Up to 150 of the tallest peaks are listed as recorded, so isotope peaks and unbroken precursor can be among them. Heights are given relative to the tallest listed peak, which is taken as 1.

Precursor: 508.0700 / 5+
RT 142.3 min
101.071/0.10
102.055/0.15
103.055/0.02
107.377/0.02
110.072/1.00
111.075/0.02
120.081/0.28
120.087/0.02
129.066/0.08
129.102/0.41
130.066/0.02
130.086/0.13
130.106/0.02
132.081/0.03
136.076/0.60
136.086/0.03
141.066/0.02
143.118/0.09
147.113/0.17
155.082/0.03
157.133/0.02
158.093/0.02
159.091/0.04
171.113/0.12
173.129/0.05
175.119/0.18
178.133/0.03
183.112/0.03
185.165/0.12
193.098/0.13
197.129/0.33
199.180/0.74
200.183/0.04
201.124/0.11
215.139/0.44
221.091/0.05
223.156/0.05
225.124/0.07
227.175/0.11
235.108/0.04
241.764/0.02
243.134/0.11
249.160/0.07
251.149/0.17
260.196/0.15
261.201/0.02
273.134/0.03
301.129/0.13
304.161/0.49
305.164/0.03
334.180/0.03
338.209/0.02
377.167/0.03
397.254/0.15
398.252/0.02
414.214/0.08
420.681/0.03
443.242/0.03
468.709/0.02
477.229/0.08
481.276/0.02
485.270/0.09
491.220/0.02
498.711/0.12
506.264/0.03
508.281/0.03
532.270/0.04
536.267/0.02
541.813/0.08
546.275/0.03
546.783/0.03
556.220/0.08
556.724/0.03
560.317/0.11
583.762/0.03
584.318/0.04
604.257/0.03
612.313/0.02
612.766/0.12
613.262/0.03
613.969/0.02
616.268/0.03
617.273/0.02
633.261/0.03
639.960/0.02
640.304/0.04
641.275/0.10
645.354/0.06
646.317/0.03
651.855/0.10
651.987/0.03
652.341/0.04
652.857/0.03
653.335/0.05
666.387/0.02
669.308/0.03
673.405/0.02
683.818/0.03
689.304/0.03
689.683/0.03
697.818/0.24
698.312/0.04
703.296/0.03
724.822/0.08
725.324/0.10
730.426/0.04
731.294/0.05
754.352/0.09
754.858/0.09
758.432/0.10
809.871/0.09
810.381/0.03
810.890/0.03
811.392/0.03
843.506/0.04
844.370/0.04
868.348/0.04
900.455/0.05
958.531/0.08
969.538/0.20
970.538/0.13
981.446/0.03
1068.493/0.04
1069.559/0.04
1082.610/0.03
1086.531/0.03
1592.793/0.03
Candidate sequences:
1. LIELLDSDRQEHQDLGLYHLK isolated at M+1, 90%
PTMs: none
Chemical formula: C112H179N31O36
Protein match: Baculoviral IAP repeat-containing protein 1 (NAIP, Q13075)
Protein's organism: Homo sapiens
Measured neutral mass: 2535.314 Da (M+1 peak)
Identified fragments: imm(H) at 110.07 | a2 at 199.18 | imm(Y) at 136.08 | y1-H2O at 129.10 | y1 at 147.11 | imm(E) at 102.06 | y3 at 397.25 | y2 at 260.20 | y1-NH3 at 130.09 | y4 at 560.32 | b2 at 227.18 | imm(Q) at 101.07 | int(LYH) at 414.21 | y8 at 958.53 | y9-NH3 at 1069.56 | y6 at 730.43 | y7 at 843.51 | a2 13C at 200.18 | y16+++ at 651.99 | y17+++ at 689.68 | imm(H) 13C at 111.08 | y5 at 673.41 | b3-H2O at 338.21 | y1-H2O 13C at 130.11 | y2 13C at 261.20

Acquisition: Taxonomy: Homo sapiens. Sample details: material: peripheral blood mononuclear cells; treatment: untreated control; extract: cytoplasmic proteins; method: LC-MS/MS, Q Exactive. The protease here was trypsin. Peptide fragmentation: HCD.